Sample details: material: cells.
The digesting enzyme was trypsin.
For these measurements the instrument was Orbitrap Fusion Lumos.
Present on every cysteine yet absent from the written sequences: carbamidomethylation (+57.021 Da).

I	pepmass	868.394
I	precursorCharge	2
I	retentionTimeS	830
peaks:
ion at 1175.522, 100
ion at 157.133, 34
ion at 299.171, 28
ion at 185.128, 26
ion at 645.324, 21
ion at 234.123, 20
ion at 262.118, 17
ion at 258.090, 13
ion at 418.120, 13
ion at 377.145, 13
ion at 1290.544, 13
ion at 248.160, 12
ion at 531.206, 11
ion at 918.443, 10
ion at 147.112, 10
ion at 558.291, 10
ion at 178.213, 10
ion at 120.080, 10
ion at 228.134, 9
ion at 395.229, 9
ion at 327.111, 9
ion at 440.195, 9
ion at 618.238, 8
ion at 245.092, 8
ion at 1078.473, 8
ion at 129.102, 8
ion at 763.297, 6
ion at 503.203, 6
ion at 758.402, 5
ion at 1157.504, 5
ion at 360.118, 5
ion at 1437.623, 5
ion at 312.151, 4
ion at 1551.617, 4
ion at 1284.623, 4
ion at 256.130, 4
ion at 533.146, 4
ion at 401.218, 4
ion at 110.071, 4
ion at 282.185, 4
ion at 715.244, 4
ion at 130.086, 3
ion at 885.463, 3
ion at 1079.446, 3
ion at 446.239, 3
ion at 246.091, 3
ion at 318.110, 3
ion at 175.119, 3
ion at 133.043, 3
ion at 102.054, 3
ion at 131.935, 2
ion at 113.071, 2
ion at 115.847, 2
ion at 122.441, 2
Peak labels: y1 = 147.112, y2 = 248.160, y3 = 395.229, y4 = 558.291, y5 = 645.324, y6 = 758.402, y7 = 918.443, y8 = 1078.473, y9 = 1175.522, y10 = 1290.544, y11 = 1437.623, b2 = 185.128, b3 = 299.171, b4 = 446.239, y1-H2O = 129.102, y1-NH3 = 130.086, y9-H2O = 1157.504, a2 = 157.133, internal LN = 228.134, internal NF-CO = 234.123, internal PC = 258.090, internal NF = 262.118, internal NFD = 377.145, internal PCC = 418.120, internal PCCI = 531.206, internal DPCC = 533.146, internal PCCIS = 618.238, immonium F = 120.080, immonium C(cam) = 133.043
Peptide call: ALNFDPCCISYFTK [near certain]
Intensity explained: 79%; Cleavages seen: 12 of 13; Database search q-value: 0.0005